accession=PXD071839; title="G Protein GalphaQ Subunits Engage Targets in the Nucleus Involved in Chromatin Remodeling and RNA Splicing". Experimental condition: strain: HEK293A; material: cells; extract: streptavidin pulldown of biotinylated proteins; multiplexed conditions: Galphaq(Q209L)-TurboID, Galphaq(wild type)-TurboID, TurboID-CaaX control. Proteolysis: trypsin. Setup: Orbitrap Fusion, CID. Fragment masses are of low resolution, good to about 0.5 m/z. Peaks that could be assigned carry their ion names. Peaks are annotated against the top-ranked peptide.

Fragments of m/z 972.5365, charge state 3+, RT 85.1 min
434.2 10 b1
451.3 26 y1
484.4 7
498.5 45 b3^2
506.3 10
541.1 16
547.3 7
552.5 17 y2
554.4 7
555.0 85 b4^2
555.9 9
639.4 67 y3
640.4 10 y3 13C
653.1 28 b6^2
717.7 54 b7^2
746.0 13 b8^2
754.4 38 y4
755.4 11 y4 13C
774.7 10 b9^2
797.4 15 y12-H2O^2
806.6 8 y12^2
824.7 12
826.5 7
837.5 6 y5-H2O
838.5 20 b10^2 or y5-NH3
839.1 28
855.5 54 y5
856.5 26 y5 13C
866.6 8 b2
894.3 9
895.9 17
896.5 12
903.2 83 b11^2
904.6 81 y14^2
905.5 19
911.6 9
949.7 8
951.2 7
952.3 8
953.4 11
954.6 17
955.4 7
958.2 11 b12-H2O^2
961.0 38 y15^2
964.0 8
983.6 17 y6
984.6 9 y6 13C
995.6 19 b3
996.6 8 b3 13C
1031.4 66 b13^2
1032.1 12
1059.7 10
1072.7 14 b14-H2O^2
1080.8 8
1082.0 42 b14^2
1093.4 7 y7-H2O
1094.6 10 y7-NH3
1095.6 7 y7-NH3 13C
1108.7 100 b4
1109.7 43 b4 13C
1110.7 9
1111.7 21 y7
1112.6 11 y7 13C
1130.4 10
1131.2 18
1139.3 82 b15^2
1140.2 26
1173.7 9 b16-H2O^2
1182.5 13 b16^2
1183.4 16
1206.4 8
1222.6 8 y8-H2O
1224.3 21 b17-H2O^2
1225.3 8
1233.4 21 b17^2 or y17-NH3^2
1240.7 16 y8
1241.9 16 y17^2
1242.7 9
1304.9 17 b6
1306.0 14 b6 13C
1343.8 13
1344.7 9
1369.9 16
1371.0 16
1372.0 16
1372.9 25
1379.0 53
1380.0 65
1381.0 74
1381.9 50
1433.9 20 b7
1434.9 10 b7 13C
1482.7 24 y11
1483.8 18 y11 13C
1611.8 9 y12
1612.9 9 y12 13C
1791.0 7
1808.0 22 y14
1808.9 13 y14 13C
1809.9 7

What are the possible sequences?
  [+304.2071]-EK[+304.2071]EIPVEGGQEQQTDSTK[+304.2071] (very high, 99%)

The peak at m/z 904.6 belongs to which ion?
m/z 904.6 is identified as y14^2, representing the last 14 residues (PVEGGQEQQTDSTK), charge 2+.

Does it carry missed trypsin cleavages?
Count: 1. Location: after K2.

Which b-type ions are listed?
b1, b2, b3, b4, b6, b7, b8, b9, b11, b13, b14, b15 and b16.